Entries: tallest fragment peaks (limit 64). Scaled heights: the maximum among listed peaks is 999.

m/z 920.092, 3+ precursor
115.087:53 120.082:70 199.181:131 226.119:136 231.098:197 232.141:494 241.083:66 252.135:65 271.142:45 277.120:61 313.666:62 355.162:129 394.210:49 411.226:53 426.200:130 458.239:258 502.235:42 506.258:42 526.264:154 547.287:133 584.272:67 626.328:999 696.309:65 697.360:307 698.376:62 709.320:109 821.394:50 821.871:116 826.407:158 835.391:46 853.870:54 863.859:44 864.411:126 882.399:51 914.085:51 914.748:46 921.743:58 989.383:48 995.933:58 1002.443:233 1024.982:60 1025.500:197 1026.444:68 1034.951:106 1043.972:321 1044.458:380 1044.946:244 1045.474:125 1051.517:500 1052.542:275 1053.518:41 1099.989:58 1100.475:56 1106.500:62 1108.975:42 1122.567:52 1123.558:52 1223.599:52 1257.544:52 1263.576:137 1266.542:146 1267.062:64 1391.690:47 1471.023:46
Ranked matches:
  APPGTPPC(cam)RLC(cam)C(cam)PATAPQEAPAPEGR (very likely, 90%)
Elemental formula: C115H184N36O37S3; Calculated mass: 2757.2785 Da; Matched intensity: 44%; Bonds covered: 9 of 25; Source protein: Zinc finger protein 428 (ZNF428, Q96B54); Protein positions: 104-129; Protein's organism: Homo sapiens; Observed mass: 2757.254 Da; Order not fixed by the main ion series: A1-C12, P13-A14, P17-Q18, P21-A22, P23-E24, G25-R26
Annotation:
115.087 53 unassigned
120.082 70 unassigned
199.181 131 unassigned
226.119 136 unassigned
231.098 197 unassigned
232.141 494 y2+
241.083 66 unassigned
252.135 65 int(PPG)
271.142 45 unassigned
277.120 61 unassigned
313.666 62 y6++
355.162 129 int(PQE)
394.210 49 unassigned
411.226 53 unassigned
426.200 130 int(APQE)
458.239 258 y4+
502.235 42 unassigned
506.258 42 unassigned
526.264 154 y10++
547.287 133 int(PPGTPP)
584.272 67 unassigned
626.328 999 y6+
696.309 65 unassigned
697.360 307 y7+
698.376 62 unassigned
709.320 109 unassigned
821.394 50 unassigned
821.871 116 unassigned
826.407 158 y8+
835.391 46 unassigned
853.870 54 unassigned
863.859 44 unassigned
864.411 126 unassigned
882.399 51 unassigned
914.085 51 precursor-H2O+++
914.748 46 unassigned
921.743 58 unassigned
989.383 48 unassigned
995.933 58 unassigned
1002.443 233 unassigned
1024.982 60 unassigned
1025.500 197 unassigned
1026.444 68 unassigned
1034.951 106 unassigned
1043.972 321 unassigned
1044.458 380 unassigned
1044.946 244 unassigned
1045.474 125 unassigned
1051.517 500 y10+
1052.542 275 unassigned
1053.518 41 unassigned
1099.989 58 unassigned
1100.475 56 unassigned
1106.500 62 b21-H2O++
1108.975 42 unassigned
1122.567 52 y11+
1123.558 52 unassigned
1223.599 52 y12+
1257.544 52 unassigned
1263.576 137 unassigned
1266.542 146 unassigned
1267.062 64 unassigned
1391.690 47 y14+
1471.023 46 unassigned

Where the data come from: Sample: Homo sapiens. For these spectra the fragmentation method was HCD.